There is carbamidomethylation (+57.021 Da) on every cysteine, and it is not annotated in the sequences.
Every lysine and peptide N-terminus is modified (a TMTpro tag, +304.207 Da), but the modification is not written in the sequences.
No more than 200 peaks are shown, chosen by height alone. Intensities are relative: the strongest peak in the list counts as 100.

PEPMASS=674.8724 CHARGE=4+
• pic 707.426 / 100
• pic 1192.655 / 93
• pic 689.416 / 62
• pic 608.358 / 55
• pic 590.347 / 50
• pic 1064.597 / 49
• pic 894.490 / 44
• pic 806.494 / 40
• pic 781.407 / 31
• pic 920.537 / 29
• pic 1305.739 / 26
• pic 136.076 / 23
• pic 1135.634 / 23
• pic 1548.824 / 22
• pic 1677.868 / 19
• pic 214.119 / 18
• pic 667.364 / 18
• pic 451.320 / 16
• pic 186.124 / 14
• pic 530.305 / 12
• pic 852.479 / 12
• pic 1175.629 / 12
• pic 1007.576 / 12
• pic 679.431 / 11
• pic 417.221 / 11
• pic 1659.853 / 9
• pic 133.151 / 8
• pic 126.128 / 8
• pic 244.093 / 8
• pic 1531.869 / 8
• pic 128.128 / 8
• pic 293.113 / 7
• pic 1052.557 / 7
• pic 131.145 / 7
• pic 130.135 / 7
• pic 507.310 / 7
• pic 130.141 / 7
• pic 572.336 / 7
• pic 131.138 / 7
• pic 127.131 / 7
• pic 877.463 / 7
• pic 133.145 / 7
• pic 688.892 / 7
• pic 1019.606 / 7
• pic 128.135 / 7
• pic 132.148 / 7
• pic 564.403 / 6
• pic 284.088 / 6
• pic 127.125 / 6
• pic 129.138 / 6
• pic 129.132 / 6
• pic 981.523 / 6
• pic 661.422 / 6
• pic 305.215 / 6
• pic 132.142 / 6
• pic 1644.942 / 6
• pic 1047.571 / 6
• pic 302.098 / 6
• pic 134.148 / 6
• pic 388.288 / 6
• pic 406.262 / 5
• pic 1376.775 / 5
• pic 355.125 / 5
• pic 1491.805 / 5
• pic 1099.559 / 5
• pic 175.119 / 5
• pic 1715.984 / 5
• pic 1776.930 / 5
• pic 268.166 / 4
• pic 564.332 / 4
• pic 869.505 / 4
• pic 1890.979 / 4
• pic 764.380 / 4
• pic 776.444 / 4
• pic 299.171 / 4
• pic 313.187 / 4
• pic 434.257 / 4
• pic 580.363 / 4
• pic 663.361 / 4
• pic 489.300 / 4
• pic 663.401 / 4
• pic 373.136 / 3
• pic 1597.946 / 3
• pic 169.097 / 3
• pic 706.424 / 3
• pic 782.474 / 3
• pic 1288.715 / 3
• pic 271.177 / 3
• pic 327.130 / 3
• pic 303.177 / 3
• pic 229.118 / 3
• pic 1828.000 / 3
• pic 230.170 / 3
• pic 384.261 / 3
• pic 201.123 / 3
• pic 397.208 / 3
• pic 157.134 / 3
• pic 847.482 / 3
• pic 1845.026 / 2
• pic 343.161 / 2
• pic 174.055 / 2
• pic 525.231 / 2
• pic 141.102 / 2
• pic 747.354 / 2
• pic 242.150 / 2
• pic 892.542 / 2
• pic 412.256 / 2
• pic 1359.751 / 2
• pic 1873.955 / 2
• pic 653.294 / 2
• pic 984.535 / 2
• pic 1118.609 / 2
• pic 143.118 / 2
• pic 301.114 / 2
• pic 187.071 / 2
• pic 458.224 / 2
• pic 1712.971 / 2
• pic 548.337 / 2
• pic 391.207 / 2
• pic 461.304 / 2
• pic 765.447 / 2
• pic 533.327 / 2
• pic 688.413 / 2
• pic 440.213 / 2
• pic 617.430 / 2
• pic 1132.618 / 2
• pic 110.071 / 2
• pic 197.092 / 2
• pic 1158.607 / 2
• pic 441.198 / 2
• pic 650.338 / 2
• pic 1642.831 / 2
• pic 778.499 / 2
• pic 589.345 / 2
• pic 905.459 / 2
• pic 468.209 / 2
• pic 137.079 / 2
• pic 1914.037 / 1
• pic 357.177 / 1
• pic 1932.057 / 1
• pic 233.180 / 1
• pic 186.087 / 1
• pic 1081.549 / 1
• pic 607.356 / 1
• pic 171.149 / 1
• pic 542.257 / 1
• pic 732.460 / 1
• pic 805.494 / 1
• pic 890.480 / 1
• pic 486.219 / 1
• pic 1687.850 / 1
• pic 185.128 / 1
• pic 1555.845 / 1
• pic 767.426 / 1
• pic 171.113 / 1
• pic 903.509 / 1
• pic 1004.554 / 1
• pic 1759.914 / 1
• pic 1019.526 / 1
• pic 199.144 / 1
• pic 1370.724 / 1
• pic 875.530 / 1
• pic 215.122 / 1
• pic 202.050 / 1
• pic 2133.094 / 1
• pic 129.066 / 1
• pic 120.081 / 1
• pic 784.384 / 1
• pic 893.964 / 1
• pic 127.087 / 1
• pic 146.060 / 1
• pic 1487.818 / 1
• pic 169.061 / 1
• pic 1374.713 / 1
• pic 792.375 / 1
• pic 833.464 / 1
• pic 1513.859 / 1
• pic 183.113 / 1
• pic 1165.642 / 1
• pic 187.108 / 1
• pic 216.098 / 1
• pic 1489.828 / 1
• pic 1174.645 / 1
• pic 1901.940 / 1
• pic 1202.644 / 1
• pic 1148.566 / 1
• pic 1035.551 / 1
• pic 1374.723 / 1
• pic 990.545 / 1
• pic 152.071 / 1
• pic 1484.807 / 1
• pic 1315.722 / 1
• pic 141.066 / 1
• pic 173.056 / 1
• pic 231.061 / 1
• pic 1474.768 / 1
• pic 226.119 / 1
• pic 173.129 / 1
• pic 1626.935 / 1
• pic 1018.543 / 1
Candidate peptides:
- TTTVVNVEGDALGAGILNHLNQR [0.99]
Calculated mass: 2695.4578 Da
Mass error: +1.0 ppm
Share of listed intensity explained: 79%
Bond coverage: 22 of 22
Organism: Rattus norvegicus
Identified fragments:
| m/z | ion |
|---|---|
| 175.119 | y1+ |
| 303.177 | y2+ |
| 417.221 | y3+ |
| 530.305 | y4+ |
| 667.364 | y5+ |
| 781.407 | y6+ |
| 391.207 | y6++ |
| 894.490 | y7+ |
| 1007.576 | y8+ |
| 1064.597 | y9+ |
| 1135.634 | y10+ |
| 1192.655 | y11+ |
| 1305.739 | y12+ |
| 1376.775 | y13+ |
| 688.892 | y13++ |
| 1491.805 | y14+ |
| 1548.824 | y15+ |
| 1677.868 | y16+ |
| 1776.930 | y17+ |
| 1890.979 | y18+ |
| 406.262 | b1+ |
| 507.310 | b2+ |
| 608.358 | b3+ |
| 707.426 | b4+ |
| 806.494 | b5+ |
| 920.537 | b6+ |
| 1019.606 | b7+ |
| 650.338 | y5-NH3+ |
| 764.380 | y6-NH3+ |
| 877.463 | y7-NH3+ |
| 990.545 | y8-NH3+ |
| 1047.571 | y9-NH3+ |
| 1118.609 | y10-NH3+ |
| 1175.629 | y11-NH3+ |
| 1288.715 | y12-NH3+ |
| 1359.751 | y13-NH3+ |
| 1474.768 | y14-NH3+ |
| 1659.853 | y16-H2O+ |
| 1759.914 | y17-NH3+ |
| 1873.955 | y18-NH3+ |
| 489.300 | b2-H2O+ |
| 590.347 | b3-H2O+ |
| 689.416 | b4-H2O+ |
| 903.509 | b6-NH3+ |
| 1374.713 | b11-NH3+ |
| 580.363 | a3+ |
| 679.431 | a4+ |
| 778.499 | a5+ |
| 892.542 | a6+ |
| 129.066 | internal GA |
| 143.118 | internal LG-CO |
| 157.134 | internal AL-CO |
| 169.061 | internal EG-H2O |
| 171.113 | internal LG |
| 171.149 | internal VV-CO |
| 173.056 | internal GD |
| 173.129 | internal TV-CO |
| 183.113 | internal TV-H2O |
| 185.128 | internal AL |
| 186.087 | internal GAG |
| 186.124 | internal VN-CO |
| 187.071 | internal EG |
| 199.144 | internal VV |
| 201.123 | internal TV |
| 214.119 | internal VN |
| 229.118 | internal VE |
| 242.150 | internal ALG |
| 244.093 | internal GDA |
| 284.088 | internal EGD-H2O |
| 299.171 | internal LGAG |
| 302.098 | internal EGD |
| 313.187 | internal VVN |
| 343.161 | internal NVE |
| 357.177 | internal GDAL |
| 373.136 | internal EGDA |
| 412.256 | internal VVNV |
| 110.071 | imm(H) |
| 305.215 | tag ion |
| 126.128 | reporter ion |
| 127.125 | reporter ion |
| 127.131 | reporter ion |
| 128.128 | reporter ion |
| 128.135 | reporter ion |
| 129.132 | reporter ion |
| 129.138 | reporter ion |
| 130.135 | reporter ion |
| 130.141 | reporter ion |
| 131.138 | reporter ion |
| 131.145 | reporter ion |
| 132.142 | reporter ion |
| 132.148 | reporter ion |
| 133.145 | reporter ion |
| 133.151 | reporter ion |
| 134.148 | reporter ion |
| 215.122 | internal VN isotope |

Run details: Sampled organism(s): Rattus norvegicus. Recorded for this sample: material: hippocampus; time: young adult (8 weeks old at start); tmt mix: ethanol gavage and water gavage rats; fraction: 4. Digestion was done with trypsin. Recorded on Q Exactive HF.